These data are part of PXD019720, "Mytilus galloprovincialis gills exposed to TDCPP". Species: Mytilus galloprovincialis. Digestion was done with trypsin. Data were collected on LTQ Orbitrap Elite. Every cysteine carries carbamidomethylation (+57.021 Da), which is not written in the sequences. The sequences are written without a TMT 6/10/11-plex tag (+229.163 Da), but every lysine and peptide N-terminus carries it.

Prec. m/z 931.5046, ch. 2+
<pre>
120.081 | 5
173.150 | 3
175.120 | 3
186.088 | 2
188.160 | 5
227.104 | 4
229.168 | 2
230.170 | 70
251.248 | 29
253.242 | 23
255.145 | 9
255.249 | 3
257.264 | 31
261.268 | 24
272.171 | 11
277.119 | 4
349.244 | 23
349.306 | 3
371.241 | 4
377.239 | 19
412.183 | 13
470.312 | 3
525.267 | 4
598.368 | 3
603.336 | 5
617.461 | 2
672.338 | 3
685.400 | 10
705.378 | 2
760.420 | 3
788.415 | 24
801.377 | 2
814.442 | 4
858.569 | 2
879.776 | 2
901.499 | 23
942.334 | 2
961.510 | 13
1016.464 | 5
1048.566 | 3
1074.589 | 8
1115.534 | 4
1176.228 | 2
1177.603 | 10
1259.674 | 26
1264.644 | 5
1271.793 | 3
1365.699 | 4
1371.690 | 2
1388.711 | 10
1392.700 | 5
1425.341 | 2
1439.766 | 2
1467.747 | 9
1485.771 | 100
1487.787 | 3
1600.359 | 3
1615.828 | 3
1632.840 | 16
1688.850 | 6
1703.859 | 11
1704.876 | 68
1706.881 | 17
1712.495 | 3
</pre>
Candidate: FPEGQIFESQVVPR
Confidence: 0.99
Modifications: only the fixed ones
Monoisotopic mass: 1860.9937 Da
Mass error: +0.5 ppm
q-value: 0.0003
Source protein: Ig-like domain-containing protein (MGAL_10B015536, A0A8B6GLX4)
Neutral mass: 1860.995 Da
Order not shown by the fragments: G4-Q5
Assigned peaks:
  175.120 y1 +R
  272.171 y2 +P
  371.241 y3 +V
  470.312 y4 +V
  598.368 y5 +Q
  685.400 y6 +S
  814.442 y7 +E
  961.510 y8 +F
  1074.589 y9 +I
  1259.674 y11 +GQ
  1388.711 y12 +E
  1485.771 y13 +P
  377.239 b1 +F
  603.336 b3 +PE
  788.415 b5 +GQ
  901.499 b6 +I
  1048.566 b7 +F
  1177.603 b8 +E
  1264.644 b9 +S
  1392.700 b10 +Q
  255.145 y2-NH3
  1371.690 y12-NH3
  349.244 a1
  760.420 a5
  186.088 GQ internal
  227.104 PE internal
  277.119 FE internal
  412.183 PEGQ internal
  525.267 PEGQI internal
  672.338 PEGQIF internal
  120.081 imm. F
  230.170 whole tag